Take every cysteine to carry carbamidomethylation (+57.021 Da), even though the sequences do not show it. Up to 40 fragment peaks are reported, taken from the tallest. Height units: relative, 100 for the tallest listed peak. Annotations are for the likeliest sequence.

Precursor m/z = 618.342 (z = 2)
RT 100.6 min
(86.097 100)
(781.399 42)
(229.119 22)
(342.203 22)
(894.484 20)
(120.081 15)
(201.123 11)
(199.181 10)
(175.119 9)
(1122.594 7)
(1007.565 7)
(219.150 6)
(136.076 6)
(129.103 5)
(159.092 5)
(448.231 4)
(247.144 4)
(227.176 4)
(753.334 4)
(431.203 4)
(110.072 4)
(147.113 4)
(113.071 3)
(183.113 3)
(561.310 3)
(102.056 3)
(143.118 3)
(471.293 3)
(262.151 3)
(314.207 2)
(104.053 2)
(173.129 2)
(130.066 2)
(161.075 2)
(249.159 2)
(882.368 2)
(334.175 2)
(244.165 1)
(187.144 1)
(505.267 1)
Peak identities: 175.119 y1; 262.151 y2; 448.231 y3; 561.310 y4; 781.399 y6; 894.484 y7; 1007.565 y8; 1122.594 y9; 229.119 b2; 342.203 b3; 431.203 y3-NH3; 201.123 a2; 314.207 a3; 199.181 internal II-CO; 227.176 internal II; 334.175 internal IYG; 505.267 internal DIIY; 86.097 L/I immonium; 136.076 Y immonium; 159.092 W immonium
Peptide candidates:
  IDIIYGIWSR [99%]
Monoisotopic mass: 1234.6710 Da
Intensity explained: 80%
Order not fixed by the main ion series: Y5-G6

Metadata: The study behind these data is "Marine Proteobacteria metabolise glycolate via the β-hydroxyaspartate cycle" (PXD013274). This sample is of Paracoccus denitrificans PD1222 origin. Sample details: strain: PD1222; material: cells; time: mid-exponential phase; extract: SDS lysate, tryptic peptides (SP3). Enzyme: trypsin. Note that the instrument was Q Exactive.